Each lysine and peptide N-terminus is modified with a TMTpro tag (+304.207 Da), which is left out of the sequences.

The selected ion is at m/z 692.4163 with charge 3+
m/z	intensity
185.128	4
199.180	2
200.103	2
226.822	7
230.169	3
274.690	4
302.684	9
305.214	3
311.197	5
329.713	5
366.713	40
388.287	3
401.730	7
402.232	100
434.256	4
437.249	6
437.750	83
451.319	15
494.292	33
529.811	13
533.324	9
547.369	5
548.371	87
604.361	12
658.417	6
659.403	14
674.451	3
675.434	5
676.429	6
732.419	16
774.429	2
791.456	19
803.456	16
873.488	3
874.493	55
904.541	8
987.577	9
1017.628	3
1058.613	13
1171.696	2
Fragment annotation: 451.319 is y1 +K, 548.371 is y2 +P, 274.690 is y2^2, 676.429 is y3 +Q, 791.456 is y4 +D, 904.541 is y5 +I, 1017.628 is y6 +L, 434.256 is b1 +E, 533.324 is b2 +V, 604.361 is b3 +A, 732.419 is b4 +Q, 803.456 is b5 +A, 874.493 is b6 +A, 987.577 is b7 +I, 1058.613 is b8 +A, 1171.696 is b9 +L, 658.417 is y3-18, 659.403 is y3-17, 774.429 is y4-17, 185.128 is internal AI, 200.103 is internal AQ, 305.214 is intact tag
Best hit: EVAQAAIALIDQPK (99%)
Mods: only the fixed ones
Molecular formula: C81[13C]14H161N19[15N]4O27
Share of listed intensity explained: 48%
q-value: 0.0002
Neutral mass: 2074.227 Da
Order not shown by the fragments: none

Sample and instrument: Protease for the digest: trypsin. Source instrument: Orbitrap Fusion Lumos.